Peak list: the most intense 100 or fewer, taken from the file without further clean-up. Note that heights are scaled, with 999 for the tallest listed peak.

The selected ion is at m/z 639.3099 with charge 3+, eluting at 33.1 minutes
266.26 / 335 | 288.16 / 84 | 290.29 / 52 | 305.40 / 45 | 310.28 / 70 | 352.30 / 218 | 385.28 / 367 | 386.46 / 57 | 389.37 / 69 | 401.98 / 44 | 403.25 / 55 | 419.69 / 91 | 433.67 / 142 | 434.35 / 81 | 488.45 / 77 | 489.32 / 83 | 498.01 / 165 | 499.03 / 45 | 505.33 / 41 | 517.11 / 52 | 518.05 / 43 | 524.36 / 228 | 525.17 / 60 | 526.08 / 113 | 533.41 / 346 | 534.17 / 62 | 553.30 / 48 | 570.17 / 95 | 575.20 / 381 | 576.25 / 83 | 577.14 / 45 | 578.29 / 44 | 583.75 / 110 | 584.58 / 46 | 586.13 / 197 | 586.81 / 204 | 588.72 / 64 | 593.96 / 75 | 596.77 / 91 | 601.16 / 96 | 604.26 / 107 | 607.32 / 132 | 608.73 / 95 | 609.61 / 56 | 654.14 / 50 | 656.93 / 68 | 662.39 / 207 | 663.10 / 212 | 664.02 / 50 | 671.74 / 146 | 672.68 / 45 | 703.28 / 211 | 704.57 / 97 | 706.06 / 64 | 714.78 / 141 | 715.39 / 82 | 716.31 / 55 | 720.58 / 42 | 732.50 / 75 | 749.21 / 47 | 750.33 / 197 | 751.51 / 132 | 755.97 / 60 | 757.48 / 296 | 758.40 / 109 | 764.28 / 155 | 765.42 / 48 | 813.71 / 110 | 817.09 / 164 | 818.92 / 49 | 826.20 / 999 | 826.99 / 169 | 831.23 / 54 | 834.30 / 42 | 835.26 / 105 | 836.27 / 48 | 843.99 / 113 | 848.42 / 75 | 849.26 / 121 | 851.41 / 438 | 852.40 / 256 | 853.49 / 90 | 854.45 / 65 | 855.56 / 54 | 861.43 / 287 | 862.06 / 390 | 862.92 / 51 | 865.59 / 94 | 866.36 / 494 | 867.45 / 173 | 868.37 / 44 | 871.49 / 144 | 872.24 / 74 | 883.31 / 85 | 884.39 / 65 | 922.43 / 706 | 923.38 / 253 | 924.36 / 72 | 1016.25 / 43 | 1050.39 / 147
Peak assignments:
m/z 750.33: y6+
m/z 851.41: y7+ +T
m/z 922.43: y8+ +A
m/z 526.08: y9++ +K
m/z 607.32: y10++ +Y
m/z 757.48: y13++ +GDQ
m/z 826.20: y14++ +H
m/z 861.43: y15++ +A
m/z 266.26: b2+ +[+57.0215]-HA
m/z 403.25: b3+ +H
m/z 575.20: b5+ +GD
m/z 288.16: b5++
m/z 703.28: b6+ +Q
m/z 352.30: b6++
m/z 866.36: b7+ +Y
m/z 433.67: b7++
m/z 498.01: b8++ +K
m/z 533.41: b9++ +A
m/z 583.75: b10++ +T
m/z 714.78: b12++ +DF
m/z 764.28: b13++ +V
m/z 871.49: b15++ +VD
m/z 524.36: b9-H2O++
m/z 576.25: b5+ 13C
m/z 852.40: y7+ 13C
m/z 867.45: b7+ 13C
m/z 923.38: y8+ 13C
Peptide matches:
1. [+57.0215]-HAHGDQYKATDFVVDR, probability 0.50
2. H[+57.0215]AHGDQYKATDFVVDR, probability 0.35
Protein match: Isocitrate dehydrogenase [NADP], mitochondrial (Idh2, P54071)
Observed mass: 1914.908 Da

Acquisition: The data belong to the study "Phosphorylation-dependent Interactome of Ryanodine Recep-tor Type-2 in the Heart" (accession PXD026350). Species: Mus musculus. Recorded for this sample: material: heart ventricle lysate. The peptides result from digestion with trypsin. Acquired on LTQ Orbitrap Discovery with CID. The fragment scans are low resolution (about ±0.5 m/z).